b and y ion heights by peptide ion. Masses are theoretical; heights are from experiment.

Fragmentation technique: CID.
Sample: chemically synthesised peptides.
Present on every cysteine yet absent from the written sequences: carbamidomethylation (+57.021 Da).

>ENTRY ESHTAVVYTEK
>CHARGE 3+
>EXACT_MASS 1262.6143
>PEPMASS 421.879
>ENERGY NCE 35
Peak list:
138.5813: 1 = y2^2;
147.1128: 1 = y1;
177.5740: 1 = b3^2;
189.1052: 1 = y3^2;
217.0819: 1 = b2;
228.0979: 1 = b4^2;
263.6164: 3 = b5^2;
270.6368: 27 = y4^2;
276.1554: 1 = y2;
313.1506: 3 = b6^2;
320.1711: 29 = y5^2;
354.1408: 87 = b3;
362.6848: 9 = b7^2;
369.7053: 3 = y6^2;
377.2031: 16 = y3;
405.2238: 1 = y7^2;
444.2165: 8 = b8^2;
455.1885: 1 = b4;
526.2256: 2 = b5;
540.2664: 100 = y4;
559.2617: 1 = b10^2;
567.7931: 1 = y10^2;
625.2940: 6 = b6;
639.3348: 38 = y5;
724.3624: 2 = b7;
738.4033: 2 = y6;
809.4404: 1 = y7;
887.4258: 1 = b8

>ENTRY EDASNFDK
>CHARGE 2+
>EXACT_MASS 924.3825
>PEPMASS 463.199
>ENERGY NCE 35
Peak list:
147.1128: 21 = y1;
245.0768: 6 = b2;
262.1292: 50 = y4^2;
262.1397: 50 = y2;
305.6452: 1 = y5^2;
316.1139: 2 = b3;
341.1638: 25 = y6^2;
403.1460: 2 = b4;
409.2082: 85 = y3;
517.1889: 1 = b5;
523.2511: 100 = y4;
610.2831: 82 = y5;
664.2573: 3 = b6;
681.3203: 28 = y6;
779.2842: 3 = b7;
796.3472: 1 = y7

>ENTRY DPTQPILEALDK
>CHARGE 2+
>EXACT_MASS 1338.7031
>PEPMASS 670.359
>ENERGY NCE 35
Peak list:
213.0870: 2 = b2;
262.1397: 1 = y2;
314.1347: 6 = b3;
375.2238: 1 = y3;
401.2395: 1 = y7^2;
442.1932: 19 = b4;
446.2609: 4 = y4;
449.7658: 2 = y8^2;
513.7951: 1 = y9^2;
539.2460: 1 = b5;
564.3190: 5 = y10^2;
575.3035: 3 = y5;
612.8453: 3 = y11^2;
652.3301: 4 = b6;
688.3876: 4 = y6;
765.4141: 2 = b7;
801.4716: 1 = y7;
894.4567: 2 = b8;
898.5244: 100 = y8;
965.4938: 1 = b9;
1026.5830: 8 = y9;
1078.5779: 2 = b10;
1127.6306: 3 = y10;
1193.6049: 2 = b11;
1224.6835: 1 = y11

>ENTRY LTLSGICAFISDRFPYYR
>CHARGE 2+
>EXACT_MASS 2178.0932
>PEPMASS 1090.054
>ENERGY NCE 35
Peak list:
328.2231: 1 = b3;
338.1823: 1 = y2;
415.2551: 2 = b4;
472.2766: 2 = b5;
501.2456: 2 = y3;
585.3607: 2 = b6;
598.2984: 21 = y4;
608.8091: 2 = y9^2;
682.3433: 6 = y10^2;
717.8619: 6 = y11^2;
717.8741: 6 = b13^2;
745.3668: 70 = y5;
745.3913: 70 = b7;
791.4083: 1 = b14^2;
797.8772: 14 = y12^2;
816.4284: 3 = b8;
854.4193: 6 = y13^2;
882.9299: 5 = y14^2;
901.4679: 100 = y6;
921.4664: 1 = b16^2;
926.4460: 9 = y15^2;
963.4968: 8 = b9;
982.9880: 11 = y16^2;
1016.4948: 6 = y7;
1033.5118: 9 = y17^2;
1076.5809: 5 = b10;
1103.5269: 2 = y8;
1163.6129: 3 = b11;
1216.6110: 4 = y9;
1278.6399: 14 = b12;
1363.6793: 2 = y10;
1434.7164: 19 = y11;
1434.7410: 19 = b13;
1581.8093: 18 = b14;
1594.7471: 4 = y12;
1678.8622: 1 = b15;
1707.8312: 1 = y13;
1764.8527: 1 = y14;
1841.9254: 4 = b16;
1851.8846: 1 = y15;
1964.9688: 1 = y16

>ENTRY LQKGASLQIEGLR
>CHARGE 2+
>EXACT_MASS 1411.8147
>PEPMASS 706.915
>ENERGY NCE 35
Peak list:
242.1499: 10 = b2;
288.2030: 2 = y2;
293.1714: 1 = b6^2;
345.2245: 9 = y3;
358.2085: 1 = y6^2;
370.2449: 3 = b3;
427.2664: 4 = b4;
458.2665: 1 = y8^2;
470.2847: 2 = b9^2;
474.2671: 9 = y4;
493.7851: 1 = y9^2;
498.3035: 8 = b5;
522.2958: 1 = y10^2;
563.3168: 2 = b11^2;
585.3355: 7 = b6;
586.3433: 100 = y11^2;
587.3511: 13 = y5;
650.3726: 9 = y12^2;
698.4196: 60 = b7;
715.4097: 7 = y6;
826.4781: 4 = b8;
828.4938: 12 = y7;
915.5258: 22 = y8;
939.5622: 5 = b9;
986.5629: 11 = y9;
1043.5844: 67 = y10;
1068.6047: 8 = b10;
1125.6262: 1 = b11;
1171.6793: 23 = y11;
1238.7103: 5 = b12

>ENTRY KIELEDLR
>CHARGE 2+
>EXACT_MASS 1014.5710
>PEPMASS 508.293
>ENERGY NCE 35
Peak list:
175.1190: 5 = y1;
242.1863: 7 = b2;
266.6399: 1 = y4^2;
288.2030: 63 = y2;
307.1814: 1 = b5^2;
323.1819: 1 = y5^2;
371.2289: 6 = b3;
403.2299: 10 = y3;
421.2369: 1 = b7^2;
444.2453: 7 = y7^2;
484.3130: 5 = b4;
532.2725: 16 = y4;
613.3555: 5 = b5;
645.3566: 34 = y5;
728.3825: 51 = b6;
774.3992: 100 = y6;
841.4666: 4 = b7;
887.4833: 71 = y7

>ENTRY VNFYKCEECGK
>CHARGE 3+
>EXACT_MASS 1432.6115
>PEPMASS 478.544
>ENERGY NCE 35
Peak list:
147.1128: 1 = y1;
182.5861: 1 = y3^2;
204.1343: 2 = y2;
214.1186: 52 = b2;
247.1074: 1 = y4^2;
361.1870: 15 = b3;
364.1649: 10 = y3;
391.6440: 11 = y6^2;
406.6916: 1 = b6^2;
471.2129: 1 = b7^2;
493.2075: 13 = y4;
524.2504: 2 = b4;
535.7342: 2 = b8^2;
615.7495: 1 = b9^2;
622.2501: 10 = y5;
652.3453: 1 = b5;
667.7788: 100 = y10^2;
782.2808: 6 = y6;
812.3760: 1 = b6;
910.3757: 1 = y7;
941.4186: 1 = b7;
1070.4612: 1 = b8;
1073.4391: 1 = y8